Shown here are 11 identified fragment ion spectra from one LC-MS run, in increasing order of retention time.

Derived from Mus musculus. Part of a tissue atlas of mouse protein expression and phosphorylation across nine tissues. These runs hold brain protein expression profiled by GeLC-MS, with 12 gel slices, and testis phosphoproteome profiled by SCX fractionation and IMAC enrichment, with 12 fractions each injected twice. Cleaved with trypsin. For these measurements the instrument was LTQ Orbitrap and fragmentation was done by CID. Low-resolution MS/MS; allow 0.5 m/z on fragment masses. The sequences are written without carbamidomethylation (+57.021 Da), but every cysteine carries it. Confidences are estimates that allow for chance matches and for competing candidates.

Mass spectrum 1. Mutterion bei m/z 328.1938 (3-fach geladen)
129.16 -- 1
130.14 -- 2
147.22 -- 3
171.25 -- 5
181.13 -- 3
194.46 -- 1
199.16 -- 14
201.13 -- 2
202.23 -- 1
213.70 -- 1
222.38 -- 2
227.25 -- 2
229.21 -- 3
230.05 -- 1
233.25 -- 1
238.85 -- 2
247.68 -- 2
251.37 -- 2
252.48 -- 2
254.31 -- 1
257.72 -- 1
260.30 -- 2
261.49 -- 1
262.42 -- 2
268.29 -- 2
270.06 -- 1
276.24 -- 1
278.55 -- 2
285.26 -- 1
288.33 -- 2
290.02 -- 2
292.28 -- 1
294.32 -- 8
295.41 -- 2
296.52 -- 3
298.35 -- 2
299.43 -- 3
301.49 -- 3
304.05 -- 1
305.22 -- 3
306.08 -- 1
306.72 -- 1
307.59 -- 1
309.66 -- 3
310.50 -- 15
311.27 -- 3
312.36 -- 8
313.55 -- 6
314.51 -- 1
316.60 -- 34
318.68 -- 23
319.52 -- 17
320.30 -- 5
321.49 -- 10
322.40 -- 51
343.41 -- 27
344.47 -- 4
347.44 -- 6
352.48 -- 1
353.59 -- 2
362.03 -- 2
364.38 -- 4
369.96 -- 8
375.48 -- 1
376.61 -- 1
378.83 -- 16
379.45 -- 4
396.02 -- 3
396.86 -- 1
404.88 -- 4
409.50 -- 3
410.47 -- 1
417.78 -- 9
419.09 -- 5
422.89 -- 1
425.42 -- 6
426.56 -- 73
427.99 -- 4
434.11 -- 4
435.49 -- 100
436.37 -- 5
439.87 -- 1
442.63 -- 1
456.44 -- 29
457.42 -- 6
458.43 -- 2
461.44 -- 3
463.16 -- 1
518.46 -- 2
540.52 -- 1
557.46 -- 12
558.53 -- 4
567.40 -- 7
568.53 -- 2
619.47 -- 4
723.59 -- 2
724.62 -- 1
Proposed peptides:
* LLHTGNSLK	probable, 95%
Mods: none; Molecular formula: C43H75N13O13; Mass error: -1.2 ppm; Share of listed intensity explained: 37%
Peak identities: [(147.22, "y1"), (199.16, "a2"), (310.50, "y6(2+)"), (318.68, "b6(2+)"), (322.40, "precursor-18(3+)"), (364.38, "b3"), (369.96, "y7-18(2+)"), (378.83, "y7(2+)"), (435.49, "y8(2+)"), (619.47, "y6")]

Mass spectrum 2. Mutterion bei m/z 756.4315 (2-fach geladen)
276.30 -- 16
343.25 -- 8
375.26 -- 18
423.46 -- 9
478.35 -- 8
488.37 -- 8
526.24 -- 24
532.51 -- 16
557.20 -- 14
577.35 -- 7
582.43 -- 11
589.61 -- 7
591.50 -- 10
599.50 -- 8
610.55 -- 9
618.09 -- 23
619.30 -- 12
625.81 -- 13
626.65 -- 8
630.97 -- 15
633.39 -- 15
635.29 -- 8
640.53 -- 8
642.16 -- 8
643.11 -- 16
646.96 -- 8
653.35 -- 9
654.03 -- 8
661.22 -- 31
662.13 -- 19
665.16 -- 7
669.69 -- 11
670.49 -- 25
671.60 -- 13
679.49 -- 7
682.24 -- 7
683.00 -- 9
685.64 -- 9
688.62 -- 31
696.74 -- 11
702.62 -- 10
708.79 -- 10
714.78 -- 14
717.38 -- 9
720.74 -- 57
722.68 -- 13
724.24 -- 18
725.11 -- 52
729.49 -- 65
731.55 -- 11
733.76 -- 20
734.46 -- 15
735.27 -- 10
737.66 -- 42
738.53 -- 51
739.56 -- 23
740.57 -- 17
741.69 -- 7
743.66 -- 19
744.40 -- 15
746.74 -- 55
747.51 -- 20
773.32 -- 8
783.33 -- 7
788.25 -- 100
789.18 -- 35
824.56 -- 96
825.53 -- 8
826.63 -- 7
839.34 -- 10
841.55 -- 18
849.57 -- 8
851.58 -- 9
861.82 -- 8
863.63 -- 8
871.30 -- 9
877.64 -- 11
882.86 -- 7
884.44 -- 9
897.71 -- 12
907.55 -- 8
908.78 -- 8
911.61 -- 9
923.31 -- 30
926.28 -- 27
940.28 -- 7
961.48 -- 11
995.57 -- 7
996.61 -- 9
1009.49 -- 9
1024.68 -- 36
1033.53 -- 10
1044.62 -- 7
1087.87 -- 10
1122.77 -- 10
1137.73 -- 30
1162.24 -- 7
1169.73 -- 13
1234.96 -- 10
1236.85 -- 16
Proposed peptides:
* FQVITVPQQQPVK	confident, 99%
Mods: none; Molecular formula: C70H114N18O19; Mass error: -1.5 ppm; Share of listed intensity explained: 21%; Taxon: Mus musculus
Peak identities: [(276.30, "b2"), (343.25, "y3"), (375.26, "b3"), (488.37, "b4"), (582.43, "y5-17"), (589.61, "b5"), (599.50, "y5"), (670.49, "b6-18"), (671.60, "b6-18 isotope"), (683.00, "y12(2+)"), (688.62, "b6"), (824.56, "y7"), (825.53, "y7 isotope"), (1024.68, "y9"), (1137.73, "y10"), (1169.73, "b10"), (1236.85, "y11")]

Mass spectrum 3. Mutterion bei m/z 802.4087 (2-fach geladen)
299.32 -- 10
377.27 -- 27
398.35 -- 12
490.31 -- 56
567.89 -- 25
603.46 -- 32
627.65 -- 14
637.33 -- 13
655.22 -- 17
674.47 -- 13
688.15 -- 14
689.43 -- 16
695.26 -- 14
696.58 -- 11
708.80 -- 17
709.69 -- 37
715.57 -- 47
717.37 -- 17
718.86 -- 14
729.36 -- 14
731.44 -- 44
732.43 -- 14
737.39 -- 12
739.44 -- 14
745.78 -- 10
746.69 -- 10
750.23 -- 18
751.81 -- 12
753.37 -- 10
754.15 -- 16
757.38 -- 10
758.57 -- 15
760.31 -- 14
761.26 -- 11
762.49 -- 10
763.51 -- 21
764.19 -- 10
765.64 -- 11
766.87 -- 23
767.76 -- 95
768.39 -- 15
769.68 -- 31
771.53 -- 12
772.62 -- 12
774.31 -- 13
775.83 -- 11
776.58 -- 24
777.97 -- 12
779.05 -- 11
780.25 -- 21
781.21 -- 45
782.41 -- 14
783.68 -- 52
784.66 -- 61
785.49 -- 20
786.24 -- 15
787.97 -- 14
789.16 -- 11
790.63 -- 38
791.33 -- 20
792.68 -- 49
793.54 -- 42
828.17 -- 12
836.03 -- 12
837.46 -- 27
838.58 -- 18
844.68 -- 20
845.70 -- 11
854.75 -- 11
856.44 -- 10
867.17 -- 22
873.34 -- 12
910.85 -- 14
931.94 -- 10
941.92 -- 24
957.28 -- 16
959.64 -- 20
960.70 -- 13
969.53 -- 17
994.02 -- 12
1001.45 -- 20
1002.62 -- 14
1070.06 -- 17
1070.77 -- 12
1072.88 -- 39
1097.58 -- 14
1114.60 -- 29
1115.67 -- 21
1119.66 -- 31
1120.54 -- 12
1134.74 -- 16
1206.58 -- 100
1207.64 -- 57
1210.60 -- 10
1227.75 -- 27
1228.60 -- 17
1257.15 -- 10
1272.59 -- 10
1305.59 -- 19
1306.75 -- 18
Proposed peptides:
* IGQVSCDIQIISDR	confident, 99%
Mods: only the fixed ones; Molecular formula: C66H114N20O24S; Mass error: -0.4 ppm; Share of listed intensity explained: 32%; Taxon: Mus musculus
Peak identities: [(299.32, "b3"), (377.27, "y3"), (398.35, "b4"), (490.31, "y4"), (603.46, "y5"), (717.37, "y12(2+)"), (731.44, "y6"), (732.43, "y6 isotope"), (760.31, "b7"), (844.68, "y7"), (845.70, "y7 isotope"), (856.44, "b8-17"), (959.64, "y8"), (960.70, "y8 isotope"), (1001.45, "b9"), (1002.62, "b9 isotope"), (1097.58, "b10-17"), (1114.60, "b10"), (1115.67, "b10 isotope"), (1119.66, "y9"), (1120.54, "y9 isotope"), (1206.58, "y10"), (1207.64, "y10 isotope"), (1227.75, "b11"), (1228.60, "b11 isotope"), (1305.59, "y11"), (1306.75, "y11 isotope")]

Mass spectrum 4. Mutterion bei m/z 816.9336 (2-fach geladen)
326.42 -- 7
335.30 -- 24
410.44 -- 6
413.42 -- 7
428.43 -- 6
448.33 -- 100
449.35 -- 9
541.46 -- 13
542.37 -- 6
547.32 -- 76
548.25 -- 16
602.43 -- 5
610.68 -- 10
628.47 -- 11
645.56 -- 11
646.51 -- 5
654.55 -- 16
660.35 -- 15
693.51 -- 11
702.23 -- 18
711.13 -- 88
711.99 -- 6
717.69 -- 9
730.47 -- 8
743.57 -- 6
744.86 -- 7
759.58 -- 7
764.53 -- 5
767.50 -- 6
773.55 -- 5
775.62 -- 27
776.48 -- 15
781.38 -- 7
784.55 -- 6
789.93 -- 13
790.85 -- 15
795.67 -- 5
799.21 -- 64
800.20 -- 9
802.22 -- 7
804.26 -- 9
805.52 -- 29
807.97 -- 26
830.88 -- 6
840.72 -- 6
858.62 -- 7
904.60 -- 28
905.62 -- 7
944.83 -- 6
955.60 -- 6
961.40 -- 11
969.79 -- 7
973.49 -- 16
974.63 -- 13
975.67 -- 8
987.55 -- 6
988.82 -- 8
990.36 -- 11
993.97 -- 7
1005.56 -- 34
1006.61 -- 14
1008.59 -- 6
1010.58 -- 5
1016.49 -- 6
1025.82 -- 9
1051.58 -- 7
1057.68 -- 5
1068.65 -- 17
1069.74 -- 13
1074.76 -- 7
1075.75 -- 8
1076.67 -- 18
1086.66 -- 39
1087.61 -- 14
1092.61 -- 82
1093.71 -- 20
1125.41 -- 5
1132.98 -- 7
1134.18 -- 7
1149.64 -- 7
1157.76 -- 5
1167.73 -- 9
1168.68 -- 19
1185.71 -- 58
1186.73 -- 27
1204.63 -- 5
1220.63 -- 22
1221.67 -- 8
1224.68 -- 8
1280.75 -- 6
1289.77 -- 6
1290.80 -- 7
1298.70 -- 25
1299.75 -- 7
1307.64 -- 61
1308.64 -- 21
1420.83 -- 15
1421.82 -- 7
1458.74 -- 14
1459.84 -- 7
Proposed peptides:
* VLISQSTEDIVLCR	confident, 99%
Mods: only the fixed ones; Molecular formula: C69H121N19O24S; Mass error: -1.6 ppm; Share of listed intensity explained: 69%; Taxon: Mus musculus
Peak identities: [(326.42, "b3"), (335.30, "y2"), (413.42, "b4"), (448.33, "y3"), (449.35, "y3 isotope"), (541.46, "b5"), (542.37, "b5 isotope"), (547.32, "y4"), (548.25, "y4 isotope"), (628.47, "b6"), (645.56, "y11-18(2+)"), (654.55, "y11(2+)"), (660.35, "y5"), (711.13, "y12(2+)"), (767.50, "y13(2+)"), (775.62, "y6"), (776.48, "y6 isotope"), (807.97, "precursor-18(2+)"), (858.62, "b8"), (904.60, "y7"), (905.62, "y7 isotope"), (955.60, "b9-18"), (973.49, "b9"), (987.55, "y8-18"), (1005.56, "y8"), (1006.61, "y8 isotope"), (1068.65, "b10-18"), (1069.74, "b10-18 isotope"), (1086.66, "b10"), (1087.61, "b10 isotope"), (1092.61, "y9"), (1093.71, "y9 isotope"), (1167.73, "b11-18"), (1168.68, "b11-17"), (1185.71, "b11"), (1186.73, "b11 isotope"), (1220.63, "y10"), (1221.67, "y10 isotope"), (1280.75, "b12-18"), (1289.77, "y11-18"), (1298.70, "b12"), (1299.75, "b12 isotope"), (1307.64, "y11"), (1308.64, "y11 isotope"), (1420.83, "y12"), (1421.82, "y12 isotope"), (1458.74, "b13"), (1459.84, "b13 isotope")]

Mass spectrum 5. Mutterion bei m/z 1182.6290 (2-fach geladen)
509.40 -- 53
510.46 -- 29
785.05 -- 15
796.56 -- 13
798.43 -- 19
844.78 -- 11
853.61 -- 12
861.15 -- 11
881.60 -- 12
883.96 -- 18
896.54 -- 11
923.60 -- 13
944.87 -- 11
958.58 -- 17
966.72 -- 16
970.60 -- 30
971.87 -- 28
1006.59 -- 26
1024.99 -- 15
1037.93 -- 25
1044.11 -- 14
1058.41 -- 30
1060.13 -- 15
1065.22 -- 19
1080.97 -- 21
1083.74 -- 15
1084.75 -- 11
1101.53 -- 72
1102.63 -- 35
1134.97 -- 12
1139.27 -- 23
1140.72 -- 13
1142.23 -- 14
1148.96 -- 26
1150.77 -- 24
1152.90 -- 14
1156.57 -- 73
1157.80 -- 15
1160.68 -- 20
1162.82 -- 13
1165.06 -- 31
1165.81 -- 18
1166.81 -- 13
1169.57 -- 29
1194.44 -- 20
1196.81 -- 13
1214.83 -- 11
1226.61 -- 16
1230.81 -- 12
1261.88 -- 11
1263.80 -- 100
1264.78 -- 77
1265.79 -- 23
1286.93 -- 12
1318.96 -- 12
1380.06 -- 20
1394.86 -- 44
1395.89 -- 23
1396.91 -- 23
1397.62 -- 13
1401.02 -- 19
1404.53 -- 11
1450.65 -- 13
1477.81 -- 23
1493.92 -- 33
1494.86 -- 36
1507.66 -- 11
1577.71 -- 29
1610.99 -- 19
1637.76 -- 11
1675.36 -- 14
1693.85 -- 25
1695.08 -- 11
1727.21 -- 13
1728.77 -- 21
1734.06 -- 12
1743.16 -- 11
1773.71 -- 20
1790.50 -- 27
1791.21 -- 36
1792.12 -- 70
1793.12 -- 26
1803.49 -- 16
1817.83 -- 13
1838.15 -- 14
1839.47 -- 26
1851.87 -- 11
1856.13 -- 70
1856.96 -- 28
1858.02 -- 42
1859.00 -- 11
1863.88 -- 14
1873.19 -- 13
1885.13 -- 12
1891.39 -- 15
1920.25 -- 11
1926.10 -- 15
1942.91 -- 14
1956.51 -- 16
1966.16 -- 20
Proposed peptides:
* KQSTEPSIVMPSIGLSAEPPAPK	confident, 99%
Mods: none; Molecular formula: C104H174N26O34S; Mass error: +1.2 ppm; Share of listed intensity explained: 32%; Taxon: Mus musculus
Peak identities: [(509.40, "y5"), (796.56, "y8"), (853.61, "b8-18"), (966.72, "y10"), (970.60, "b9"), (1083.74, "b10-18"), (1084.75, "b10-18 isotope"), (1101.53, "b10"), (1102.63, "b10 isotope"), (1263.80, "y13"), (1264.78, "y13 isotope"), (1394.86, "y14"), (1395.89, "y14 isotope"), (1493.92, "y15"), (1494.86, "y15 isotope"), (1791.21, "y18"), (1856.13, "b18"), (1856.96, "b18 isotope"), (1920.25, "y19")]

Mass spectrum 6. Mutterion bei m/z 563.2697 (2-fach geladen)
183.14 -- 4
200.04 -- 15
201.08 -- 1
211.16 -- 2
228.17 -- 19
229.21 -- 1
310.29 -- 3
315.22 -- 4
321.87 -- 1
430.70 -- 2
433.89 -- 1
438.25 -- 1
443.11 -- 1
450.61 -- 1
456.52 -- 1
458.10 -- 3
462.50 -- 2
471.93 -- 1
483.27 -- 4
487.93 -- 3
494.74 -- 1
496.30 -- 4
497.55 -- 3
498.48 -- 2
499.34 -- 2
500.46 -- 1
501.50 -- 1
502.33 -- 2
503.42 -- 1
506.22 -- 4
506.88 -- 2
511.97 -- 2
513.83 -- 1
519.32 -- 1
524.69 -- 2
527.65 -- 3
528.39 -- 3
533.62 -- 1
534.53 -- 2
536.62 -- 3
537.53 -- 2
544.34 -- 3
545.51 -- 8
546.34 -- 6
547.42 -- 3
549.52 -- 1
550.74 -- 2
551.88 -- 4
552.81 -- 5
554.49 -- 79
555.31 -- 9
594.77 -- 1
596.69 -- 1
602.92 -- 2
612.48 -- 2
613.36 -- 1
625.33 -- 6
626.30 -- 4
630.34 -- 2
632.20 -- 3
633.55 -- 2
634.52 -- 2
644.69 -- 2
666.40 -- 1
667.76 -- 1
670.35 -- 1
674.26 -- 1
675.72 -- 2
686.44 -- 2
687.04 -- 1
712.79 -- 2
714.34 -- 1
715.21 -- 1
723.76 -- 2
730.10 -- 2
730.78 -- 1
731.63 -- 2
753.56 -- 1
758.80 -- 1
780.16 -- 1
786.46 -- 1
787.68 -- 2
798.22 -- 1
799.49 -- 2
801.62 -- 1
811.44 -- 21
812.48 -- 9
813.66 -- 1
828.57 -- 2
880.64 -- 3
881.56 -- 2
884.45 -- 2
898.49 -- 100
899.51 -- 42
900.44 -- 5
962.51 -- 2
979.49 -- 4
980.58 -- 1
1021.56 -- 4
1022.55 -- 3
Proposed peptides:
* NLSWEWYK	confident, 99%
Mods: none; Molecular formula: C55H72N12O14; Mass error: -3.8 ppm; Share of listed intensity explained: 63%; Taxon: Mus musculus
Peak identities: [(200.04, "a2"), (228.17, "b2"), (310.29, "y2"), (315.22, "b3"), (483.27, "b4-18"), (496.30, "y3"), (554.49, "precursor-18(2+)"), (625.33, "y4"), (630.34, "b5"), (811.44, "y5"), (812.48, "y5 isotope"), (898.49, "y6"), (899.51, "y6 isotope"), (979.49, "b7"), (980.58, "b7 isotope")]

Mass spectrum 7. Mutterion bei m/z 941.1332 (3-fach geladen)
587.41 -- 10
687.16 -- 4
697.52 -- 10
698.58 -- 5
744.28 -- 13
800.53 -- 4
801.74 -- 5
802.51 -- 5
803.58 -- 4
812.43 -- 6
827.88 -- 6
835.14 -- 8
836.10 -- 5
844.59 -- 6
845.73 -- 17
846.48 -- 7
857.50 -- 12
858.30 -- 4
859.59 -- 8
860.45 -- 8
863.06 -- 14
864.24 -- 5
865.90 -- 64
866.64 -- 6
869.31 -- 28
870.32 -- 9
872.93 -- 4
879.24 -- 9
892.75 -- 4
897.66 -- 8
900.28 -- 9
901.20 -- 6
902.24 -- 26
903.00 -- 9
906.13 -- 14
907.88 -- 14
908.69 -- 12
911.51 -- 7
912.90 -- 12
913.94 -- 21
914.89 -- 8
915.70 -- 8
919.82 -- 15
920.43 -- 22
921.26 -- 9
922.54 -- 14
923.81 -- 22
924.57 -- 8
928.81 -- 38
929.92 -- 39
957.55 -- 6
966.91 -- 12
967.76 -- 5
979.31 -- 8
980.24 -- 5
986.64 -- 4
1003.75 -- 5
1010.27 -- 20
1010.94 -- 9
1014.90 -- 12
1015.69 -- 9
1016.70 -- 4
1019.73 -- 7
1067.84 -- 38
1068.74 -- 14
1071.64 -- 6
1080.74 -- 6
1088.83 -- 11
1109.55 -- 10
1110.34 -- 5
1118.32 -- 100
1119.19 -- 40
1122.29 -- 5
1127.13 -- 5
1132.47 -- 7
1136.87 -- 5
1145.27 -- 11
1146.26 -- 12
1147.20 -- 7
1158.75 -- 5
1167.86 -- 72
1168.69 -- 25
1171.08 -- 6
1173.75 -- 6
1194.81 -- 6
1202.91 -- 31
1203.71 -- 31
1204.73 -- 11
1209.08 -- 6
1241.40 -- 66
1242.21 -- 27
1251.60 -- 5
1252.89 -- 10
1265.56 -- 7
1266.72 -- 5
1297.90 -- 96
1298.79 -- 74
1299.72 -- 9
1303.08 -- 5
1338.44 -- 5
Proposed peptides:
* VQLM(ox)VTDSELSDQFSIDTVGSHGAIR	probable, 90%
Mods: oxidation on M4; Molecular formula: C119H193N33O44S; Mass error: +6.3 ppm; Share of listed intensity explained: 40%; Taxon: Mus musculus
Peak identities: [(587.41, "b5"), (697.52, "y7"), (698.58, "y7 isotope"), (744.28, "y14(2+)"), (845.73, "y16(2+)"), (865.90, "y24(3+)"), (897.66, "y9"), (902.24, "y17(2+)"), (966.91, "y18(2+)"), (1010.27, "y19(2+)"), (1067.84, "y20(2+)"), (1118.32, "y21(2+)"), (1132.47, "b10"), (1167.86, "y22(2+)"), (1203.71, "b22(2+)"), (1241.40, "y23(2+)"), (1297.90, "y24(2+)")]

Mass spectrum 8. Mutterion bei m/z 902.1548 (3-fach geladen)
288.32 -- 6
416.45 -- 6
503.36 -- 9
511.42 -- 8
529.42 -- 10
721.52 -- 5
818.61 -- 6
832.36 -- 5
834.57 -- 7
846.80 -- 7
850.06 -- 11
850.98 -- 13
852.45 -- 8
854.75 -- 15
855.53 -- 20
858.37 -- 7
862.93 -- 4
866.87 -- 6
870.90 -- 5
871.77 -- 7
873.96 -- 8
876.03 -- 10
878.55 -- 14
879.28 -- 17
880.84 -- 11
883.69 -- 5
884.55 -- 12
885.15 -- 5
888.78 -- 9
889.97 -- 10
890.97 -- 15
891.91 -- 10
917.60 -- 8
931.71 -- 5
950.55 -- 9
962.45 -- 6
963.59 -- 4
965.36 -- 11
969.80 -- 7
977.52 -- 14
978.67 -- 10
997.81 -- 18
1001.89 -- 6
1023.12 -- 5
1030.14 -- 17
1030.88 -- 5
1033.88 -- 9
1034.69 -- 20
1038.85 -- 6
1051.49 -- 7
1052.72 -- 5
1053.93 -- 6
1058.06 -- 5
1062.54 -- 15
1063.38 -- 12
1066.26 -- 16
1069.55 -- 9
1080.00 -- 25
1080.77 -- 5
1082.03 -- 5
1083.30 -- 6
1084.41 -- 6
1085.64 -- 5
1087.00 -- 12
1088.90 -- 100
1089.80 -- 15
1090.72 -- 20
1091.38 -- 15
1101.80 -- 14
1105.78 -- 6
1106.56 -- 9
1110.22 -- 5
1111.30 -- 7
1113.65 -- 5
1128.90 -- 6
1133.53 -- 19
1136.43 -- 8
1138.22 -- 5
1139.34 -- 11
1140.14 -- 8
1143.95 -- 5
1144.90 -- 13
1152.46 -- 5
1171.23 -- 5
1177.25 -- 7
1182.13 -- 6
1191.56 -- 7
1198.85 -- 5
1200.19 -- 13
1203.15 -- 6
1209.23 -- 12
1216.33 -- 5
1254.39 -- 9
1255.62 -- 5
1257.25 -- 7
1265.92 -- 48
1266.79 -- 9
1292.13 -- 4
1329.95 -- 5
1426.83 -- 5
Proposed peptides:
* SVLTQPGAYSPVLISQLTQM(ox)ASQLR	probable, 90%
Mods: oxidation on M20; Molecular formula: C118H198N32O38S; Mass error: +5.9 ppm; Share of listed intensity explained: 26%; Taxon: Mus musculus
Peak identities: [(503.36, "y4"), (850.98, "y15(2+)"), (950.55, "y8"), (1066.26, "b20(2+)"), (1084.41, "b11-17"), (1088.90, "y20(2+)"), (1101.80, "b21(2+)"), (1144.90, "b22(2+)"), (1152.46, "y21(2+)"), (1191.56, "y10"), (1203.15, "y22(2+)"), (1209.23, "b23(2+)"), (1265.92, "b24(2+)"), (1426.83, "b14")]

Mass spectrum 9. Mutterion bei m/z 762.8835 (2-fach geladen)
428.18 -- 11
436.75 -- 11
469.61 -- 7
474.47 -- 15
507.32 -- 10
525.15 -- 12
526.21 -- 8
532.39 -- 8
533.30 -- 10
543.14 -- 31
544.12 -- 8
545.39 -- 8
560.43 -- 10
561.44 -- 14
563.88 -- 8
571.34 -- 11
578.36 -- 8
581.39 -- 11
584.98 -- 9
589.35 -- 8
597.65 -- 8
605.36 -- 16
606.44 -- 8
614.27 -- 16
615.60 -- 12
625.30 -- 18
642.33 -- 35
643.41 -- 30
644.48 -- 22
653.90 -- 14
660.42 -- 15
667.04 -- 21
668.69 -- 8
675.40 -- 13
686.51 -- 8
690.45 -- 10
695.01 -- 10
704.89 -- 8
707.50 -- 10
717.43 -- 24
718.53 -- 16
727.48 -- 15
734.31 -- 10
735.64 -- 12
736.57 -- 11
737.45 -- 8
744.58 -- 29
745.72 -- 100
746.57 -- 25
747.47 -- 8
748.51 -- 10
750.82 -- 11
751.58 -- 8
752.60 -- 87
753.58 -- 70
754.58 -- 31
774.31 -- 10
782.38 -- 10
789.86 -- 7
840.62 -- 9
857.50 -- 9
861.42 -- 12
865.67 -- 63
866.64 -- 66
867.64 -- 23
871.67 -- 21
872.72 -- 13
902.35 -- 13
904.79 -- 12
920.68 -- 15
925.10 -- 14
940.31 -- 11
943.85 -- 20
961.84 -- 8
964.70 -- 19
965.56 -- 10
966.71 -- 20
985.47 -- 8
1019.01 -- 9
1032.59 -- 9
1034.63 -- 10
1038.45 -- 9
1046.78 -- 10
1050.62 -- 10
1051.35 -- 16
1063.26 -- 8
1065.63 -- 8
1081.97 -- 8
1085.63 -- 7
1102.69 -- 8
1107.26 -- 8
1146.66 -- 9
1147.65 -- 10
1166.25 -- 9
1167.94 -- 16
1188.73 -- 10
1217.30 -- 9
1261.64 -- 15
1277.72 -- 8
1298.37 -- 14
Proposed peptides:
* EDNSDVIFMLLTK	confident, 99%
Mods: none; Molecular formula: C67H109N15O23S; Mass error: -1.1 ppm; Share of listed intensity explained: 22%; Taxon: Mus musculus
Peak identities: [(428.18, "b4-18"), (474.47, "y4"), (533.30, "a5"), (543.14, "b5-18"), (544.12, "b5-18 isotope"), (561.44, "b5"), (605.36, "y5"), (642.33, "b6-18"), (660.42, "b6"), (752.60, "y6"), (865.67, "y7"), (964.70, "y8"), (965.56, "y8 isotope"), (1146.66, "b10-18"), (1277.72, "b11")]

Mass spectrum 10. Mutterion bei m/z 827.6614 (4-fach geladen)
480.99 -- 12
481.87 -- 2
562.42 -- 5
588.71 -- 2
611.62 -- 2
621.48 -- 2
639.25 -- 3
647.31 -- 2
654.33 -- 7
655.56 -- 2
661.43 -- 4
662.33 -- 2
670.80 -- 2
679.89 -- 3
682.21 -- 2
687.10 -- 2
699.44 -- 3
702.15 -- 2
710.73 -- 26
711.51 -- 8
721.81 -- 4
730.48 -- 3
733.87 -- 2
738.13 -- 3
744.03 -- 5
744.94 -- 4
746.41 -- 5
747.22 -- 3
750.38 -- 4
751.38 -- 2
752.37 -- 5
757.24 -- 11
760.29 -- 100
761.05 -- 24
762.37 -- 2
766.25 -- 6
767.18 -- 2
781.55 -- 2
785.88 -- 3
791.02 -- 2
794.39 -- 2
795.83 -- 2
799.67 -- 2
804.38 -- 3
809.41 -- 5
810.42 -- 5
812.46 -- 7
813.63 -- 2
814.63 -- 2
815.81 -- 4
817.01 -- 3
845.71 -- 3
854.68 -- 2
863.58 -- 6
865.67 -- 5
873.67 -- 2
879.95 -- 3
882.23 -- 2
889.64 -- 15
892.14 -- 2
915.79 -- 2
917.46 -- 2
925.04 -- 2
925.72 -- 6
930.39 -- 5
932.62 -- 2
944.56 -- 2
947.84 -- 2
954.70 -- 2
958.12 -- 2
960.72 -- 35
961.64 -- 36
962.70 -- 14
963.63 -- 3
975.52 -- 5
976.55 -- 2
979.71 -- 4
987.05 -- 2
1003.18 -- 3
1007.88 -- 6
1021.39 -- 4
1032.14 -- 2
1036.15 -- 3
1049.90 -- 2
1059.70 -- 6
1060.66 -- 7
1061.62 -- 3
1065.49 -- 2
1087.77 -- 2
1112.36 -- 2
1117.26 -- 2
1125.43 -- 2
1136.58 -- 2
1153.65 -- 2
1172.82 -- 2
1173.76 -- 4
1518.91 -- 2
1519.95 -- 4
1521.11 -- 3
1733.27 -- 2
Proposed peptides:
* STLATSSSQPVWLTAMDCPTSGVVGLVNCLR	probable, 90%
Mods: only the fixed ones; Molecular formula: C140H231N39O47S3; Mass error: +3.6 ppm; Share of listed intensity explained: 18%; Taxon: Mus musculus
Peak identities: [(480.99, "b10(2+)"), (562.42, "y4"), (661.43, "y5"), (662.33, "y5 isotope"), (757.24, "b15-18(2+)"), (863.58, "b9"), (889.64, "y16(2+)"), (925.04, "y17(2+)"), (960.72, "b10"), (1032.14, "y19(2+)"), (1059.70, "b11"), (1173.76, "y11")]

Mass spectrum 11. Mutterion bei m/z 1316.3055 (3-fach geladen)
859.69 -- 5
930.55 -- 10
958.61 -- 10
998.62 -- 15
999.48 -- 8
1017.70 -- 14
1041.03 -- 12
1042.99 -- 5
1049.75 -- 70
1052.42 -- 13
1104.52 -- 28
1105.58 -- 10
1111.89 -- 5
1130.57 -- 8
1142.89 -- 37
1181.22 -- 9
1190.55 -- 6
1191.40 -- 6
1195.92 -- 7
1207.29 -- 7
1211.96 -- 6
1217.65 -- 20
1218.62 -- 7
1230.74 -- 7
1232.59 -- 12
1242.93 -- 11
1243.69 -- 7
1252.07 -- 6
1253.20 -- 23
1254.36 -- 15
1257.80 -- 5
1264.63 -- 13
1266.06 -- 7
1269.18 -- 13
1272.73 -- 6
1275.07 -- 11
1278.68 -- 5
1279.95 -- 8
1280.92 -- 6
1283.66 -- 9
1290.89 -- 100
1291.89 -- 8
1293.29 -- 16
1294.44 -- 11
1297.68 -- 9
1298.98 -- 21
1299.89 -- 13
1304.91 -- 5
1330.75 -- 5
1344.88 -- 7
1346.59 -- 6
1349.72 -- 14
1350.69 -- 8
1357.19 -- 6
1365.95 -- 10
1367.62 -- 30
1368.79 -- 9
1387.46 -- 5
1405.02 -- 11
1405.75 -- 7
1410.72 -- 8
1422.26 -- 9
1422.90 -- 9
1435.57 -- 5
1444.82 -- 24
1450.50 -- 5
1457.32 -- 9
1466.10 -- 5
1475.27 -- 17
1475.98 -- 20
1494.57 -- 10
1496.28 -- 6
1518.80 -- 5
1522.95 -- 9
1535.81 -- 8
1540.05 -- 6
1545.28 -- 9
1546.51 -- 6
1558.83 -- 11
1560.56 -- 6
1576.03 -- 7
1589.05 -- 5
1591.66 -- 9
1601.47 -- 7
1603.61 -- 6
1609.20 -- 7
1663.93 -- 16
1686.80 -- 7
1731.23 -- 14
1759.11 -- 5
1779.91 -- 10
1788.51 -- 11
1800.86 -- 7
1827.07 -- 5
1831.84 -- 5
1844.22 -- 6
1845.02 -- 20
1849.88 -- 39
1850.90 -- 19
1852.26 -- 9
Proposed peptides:
* TESIEEHATPNSAPAQWPGVSSLINLLSSAQDEDQPK	confident, 99%
Mods: none; Molecular formula: C169H264N46O63; Mass error: +2.0 ppm; Share of listed intensity explained: 49%; Taxon: Mus musculus
Peak identities: [(930.55, "y8"), (998.62, "b9"), (1049.75, "y20(2+)"), (1052.42, "b20(2+)"), (1104.52, "y10"), (1105.58, "y10 isotope"), (1142.89, "y21(2+)"), (1217.65, "y11"), (1218.62, "y11 isotope"), (1278.68, "b12-18"), (1290.89, "y24(2+)"), (1330.75, "y12"), (1349.72, "b13-18"), (1365.95, "b26(2+)"), (1367.62, "b13"), (1368.79, "b13 isotope"), (1422.26, "b27(2+)"), (1444.82, "y13"), (1475.27, "y28(2+)"), (1518.80, "b15-17"), (1535.81, "b15"), (1663.93, "b16"), (1731.23, "b33(2+)"), (1759.11, "y33(2+)"), (1788.51, "b34(2+)"), (1827.07, "y17-18"), (1845.02, "y17"), (1849.88, "b17"), (1850.90, "b17 isotope")]